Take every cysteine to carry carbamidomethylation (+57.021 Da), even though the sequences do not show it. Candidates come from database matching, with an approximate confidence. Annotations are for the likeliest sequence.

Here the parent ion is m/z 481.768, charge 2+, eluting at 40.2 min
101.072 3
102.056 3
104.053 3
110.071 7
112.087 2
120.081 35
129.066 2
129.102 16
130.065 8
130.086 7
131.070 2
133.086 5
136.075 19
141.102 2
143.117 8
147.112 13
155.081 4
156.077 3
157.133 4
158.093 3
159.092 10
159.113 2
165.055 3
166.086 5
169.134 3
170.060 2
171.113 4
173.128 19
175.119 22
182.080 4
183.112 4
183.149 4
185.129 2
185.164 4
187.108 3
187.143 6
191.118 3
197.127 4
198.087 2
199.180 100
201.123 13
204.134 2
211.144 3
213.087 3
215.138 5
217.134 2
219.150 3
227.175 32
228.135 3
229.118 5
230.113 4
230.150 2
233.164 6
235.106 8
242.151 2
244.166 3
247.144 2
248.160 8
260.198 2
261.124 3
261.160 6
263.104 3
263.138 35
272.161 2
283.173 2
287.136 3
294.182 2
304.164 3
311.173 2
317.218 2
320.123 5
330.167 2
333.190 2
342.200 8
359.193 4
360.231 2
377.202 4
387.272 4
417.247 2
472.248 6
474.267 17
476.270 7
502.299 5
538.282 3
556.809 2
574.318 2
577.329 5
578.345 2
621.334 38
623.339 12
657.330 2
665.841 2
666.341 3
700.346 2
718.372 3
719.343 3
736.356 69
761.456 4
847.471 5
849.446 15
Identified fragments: 175.119 y1 +R; 304.164 y2 +E; 417.247 y3 +L; 474.267 y4 +G; 621.334 y5 +F; 311.173 y5++; 736.356 y6 +D; 849.446 y7 +L; 227.175 b2 +LL; 342.200 b3 +D; 158.093 y1-NH3; 287.136 y2-NH3; 719.343 y6-NH3; 199.180 a2; 143.117 int. GL-CO; 171.113 int. GL; 201.123 int. LD-CO; 229.118 int. LD; 235.106 int. DF-CO; 263.104 int. DF; 320.123 int. DFG; 102.056 E immonium; 112.087 R-NH3 immonium; 120.081 F immonium
Possible identities:
1. LLDFGLER	confident
Monoisotopic mass: 961.5233 Da
Explained intensity: 53%
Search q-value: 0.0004

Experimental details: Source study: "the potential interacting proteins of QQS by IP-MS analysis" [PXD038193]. The sample originates from Arabidopsis thaliana. Recorded for this sample: material: anthers; time: flower stage 12-15; genotype: QQS overexpression (35S:QQS-GFP); extract: anti-GFP immunoprecipitation. The proteins were cleaved with trypsin. The spectra come from LTQ, and fragmentation was by HCD.